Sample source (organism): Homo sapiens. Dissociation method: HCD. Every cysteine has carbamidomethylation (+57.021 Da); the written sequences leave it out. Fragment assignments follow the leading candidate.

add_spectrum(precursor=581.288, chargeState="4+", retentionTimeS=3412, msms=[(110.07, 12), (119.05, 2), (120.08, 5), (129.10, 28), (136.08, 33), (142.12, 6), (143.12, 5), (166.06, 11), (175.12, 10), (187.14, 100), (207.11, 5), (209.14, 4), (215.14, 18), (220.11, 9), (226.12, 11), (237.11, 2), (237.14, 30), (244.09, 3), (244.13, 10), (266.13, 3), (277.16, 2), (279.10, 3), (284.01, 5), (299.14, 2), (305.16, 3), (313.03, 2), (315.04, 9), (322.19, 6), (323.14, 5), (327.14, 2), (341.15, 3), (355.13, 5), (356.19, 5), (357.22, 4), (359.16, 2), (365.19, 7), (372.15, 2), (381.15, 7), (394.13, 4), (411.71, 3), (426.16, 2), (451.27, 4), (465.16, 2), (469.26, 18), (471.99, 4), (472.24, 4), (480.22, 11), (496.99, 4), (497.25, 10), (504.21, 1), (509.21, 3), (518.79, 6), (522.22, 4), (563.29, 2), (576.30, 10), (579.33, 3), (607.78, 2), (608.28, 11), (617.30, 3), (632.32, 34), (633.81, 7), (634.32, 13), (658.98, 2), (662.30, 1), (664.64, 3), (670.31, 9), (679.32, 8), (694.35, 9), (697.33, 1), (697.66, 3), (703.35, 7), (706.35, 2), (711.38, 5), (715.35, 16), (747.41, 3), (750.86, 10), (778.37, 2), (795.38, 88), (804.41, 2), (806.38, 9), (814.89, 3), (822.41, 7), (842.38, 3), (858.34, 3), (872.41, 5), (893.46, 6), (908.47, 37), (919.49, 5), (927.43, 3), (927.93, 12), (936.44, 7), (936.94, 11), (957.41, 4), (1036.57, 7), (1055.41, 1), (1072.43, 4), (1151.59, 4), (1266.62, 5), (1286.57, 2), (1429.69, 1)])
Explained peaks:
110.07 imm H
120.08 imm F
136.08 imm Y
175.12 y1
187.14 a2
209.14 internal VH-CO
215.14 b2
237.14 internal VH
244.09 internal QD
244.13 internal DK
266.13 internal HQ
277.16 internal IY
279.10 internal YD
299.14 internal YY-CO
305.16 y2-NH3
322.19 y2
327.14 internal YY
357.22 internal DKI
359.16 internal DDK
365.19 internal VHQ
372.15 internal QDQ
381.15 internal HQD
394.13 internal YDD
411.71 b7^2+
451.27 b4
465.16 internal AYDD
469.26 y3
472.24 internal DDKI
480.22 internal VHQD
509.21 internal HQDQ
518.79 y7^2+
522.22 internal YDDK
576.30 y8^2+
579.33 b5
632.32 y4
633.81 y9^2+
670.31 y15^3+
694.35 b6
703.35 y16^3+
706.35 y10-H2O^2+
715.35 y10^2+
750.86 y11^2+
778.37 y5-NH3
795.38 y5
804.41 b7-H2O
806.38 y12-NH3^2+
814.89 y12^2+
822.41 b7
872.41 y13^2+
893.46 b8
908.47 y6
927.93 y14-NH3^2+
936.44 y14^2+
936.94 y14^2+ isotope
1036.57 y7
1151.59 y8
1266.62 y9
1286.57 b11
1429.69 y10
Proposed peptide: TIVHQDQAYDDKIYYFFR
Estimated confidence: 99%
Could also be: none found
Modifications: none | Chemical formula: C109H152N26O31 | Calculated monoisotopic mass: 2321.1117 Da | Matched intensity: 75% | Backbone bonds with an ion: 16 of 17 | Protein match: Semaphorin-7A (SEMA7A, O75326) | Measured neutral mass: 2321.123 Da | Stretches of unproven order: T1-I2